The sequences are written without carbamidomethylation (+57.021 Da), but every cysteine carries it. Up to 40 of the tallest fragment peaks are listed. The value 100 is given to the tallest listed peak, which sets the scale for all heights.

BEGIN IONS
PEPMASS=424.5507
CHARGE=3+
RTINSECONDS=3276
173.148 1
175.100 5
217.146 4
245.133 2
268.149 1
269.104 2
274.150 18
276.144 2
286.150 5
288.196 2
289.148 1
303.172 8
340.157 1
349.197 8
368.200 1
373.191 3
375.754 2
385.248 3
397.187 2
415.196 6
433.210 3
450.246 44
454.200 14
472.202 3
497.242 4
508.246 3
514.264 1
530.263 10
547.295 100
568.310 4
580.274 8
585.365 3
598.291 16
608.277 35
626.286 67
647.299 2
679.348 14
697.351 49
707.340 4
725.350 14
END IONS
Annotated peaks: 547.295 = y4+, 626.286 = b6+, 450.246 = y3+, 608.277 = b6-H2O+, 274.150 = y4++, 598.291 = a6+, 725.350 = b7+, 454.200 = b4-H2O+, 530.263 = y4-NH3+, 303.172 = y2+, 415.196 = b3+, 286.150 = y2-NH3+, 707.340 = b7-H2O+, 433.210 = y3-NH3+, 397.187 = b3-H2O+, 368.200 = internal-RGPG
Candidates, best first:
* EERGPGVPFQR: very strong
Modified residues: none
Bond coverage: 5 of 10
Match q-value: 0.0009
Protein: Galectin-7 (LGALS7, P47929)
Protein positions: 73-83
Organism: Homo sapiens
Precursor neutral mass: 1270.630 Da

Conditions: The sample was prepared from Homo sapiens. Conditions of this sample: material: skin tissue, formalin-fixed paraffin-embedded, laser-capture microdissected; clinical group: normal skin. Proteins were cut into peptides with trypsin. What were the spectra measured on? LTQ Orbitrap.